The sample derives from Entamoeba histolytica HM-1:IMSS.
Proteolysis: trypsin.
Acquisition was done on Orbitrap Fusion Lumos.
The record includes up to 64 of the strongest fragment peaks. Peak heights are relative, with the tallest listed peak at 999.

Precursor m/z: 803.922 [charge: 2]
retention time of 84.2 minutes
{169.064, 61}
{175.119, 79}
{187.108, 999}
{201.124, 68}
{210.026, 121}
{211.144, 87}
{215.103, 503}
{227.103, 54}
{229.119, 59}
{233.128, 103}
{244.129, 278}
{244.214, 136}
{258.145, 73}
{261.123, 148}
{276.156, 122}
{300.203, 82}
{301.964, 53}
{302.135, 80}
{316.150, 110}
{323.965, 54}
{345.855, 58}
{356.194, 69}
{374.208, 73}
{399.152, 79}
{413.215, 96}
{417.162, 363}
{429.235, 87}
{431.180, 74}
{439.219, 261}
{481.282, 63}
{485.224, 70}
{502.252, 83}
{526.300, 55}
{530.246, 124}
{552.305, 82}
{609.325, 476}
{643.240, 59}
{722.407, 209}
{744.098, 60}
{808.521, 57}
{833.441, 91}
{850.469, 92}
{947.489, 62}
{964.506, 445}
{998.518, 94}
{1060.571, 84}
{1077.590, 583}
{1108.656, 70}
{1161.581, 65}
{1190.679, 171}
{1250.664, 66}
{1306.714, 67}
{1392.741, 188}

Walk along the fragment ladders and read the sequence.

Since the precursor at m/z 803.922 has charge 2+, its neutral mass is 1605.829 Da.

Stepping through the y ions from the C-terminus, beginning from water plus a proton (19.018):
y2 276.156: +257.138 = a mass that would fit E + K, or R + T
y3 439.219: +163.063 = Y
y4 552.305: +113.086 = L/I
y5 609.325: +57.020 = G
y6 722.407: +113.082 = L/I
y7 850.469: +128.062 = Q
y8 964.506: +114.037 = N
y9 1077.590: +113.084 = L/I
y10 1190.679: +113.089 = L/I
y12 1392.741: +202.062 = a mass that would fit A + M, or D + S
Delta mass, final y ion to intact peptide (MH+): 214.10 = a mass that would fit D + V

From the N-terminus, the b series, with one proton (1.007) as its origin:
b2 215.103: +214.096 = a mass that would fit D + V
b3 302.135: +87.032 = S
b4 417.162: +115.027 = D
b5 530.246: +113.084 = L/I
b ion 998.518: +468.272 = a gap, not read here

Partial sequence: <214.096>SDLLNQLGLY<257.138>. Any L could be I.

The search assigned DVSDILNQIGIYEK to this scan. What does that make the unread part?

DV accounts for the 214.096 gap (calc. 214.095).
EK accounts for the 257.138 gap (calc. 257.138).
Peptide mass: 1605.825 Da (calculated).

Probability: 99%
Identified fragments: 187.108 a2 | 201.124 int(DI-CO) | 215.103 b2 | 229.119 int(DI) | 258.145 y2-H2O | 276.156 y2 | 302.135 b3 | 316.150 int(SDI) | 356.194 int(LNQ) | 399.152 b4-H2O | 413.215 int(NQIG) | 417.162 b4 | 429.235 int(SDIL) | 439.219 y3 | 502.252 a5 | 530.246 b5 | 552.305 y4 | 609.325 y5 | 722.407 y6 | 833.441 y7-NH3 | 850.469 y7 | 947.489 y8-NH3 | 964.506 y8 | 998.518 b9 | 1060.571 y9-NH3 | 1077.590 y9 | 1190.679 y10 | 1392.741 y12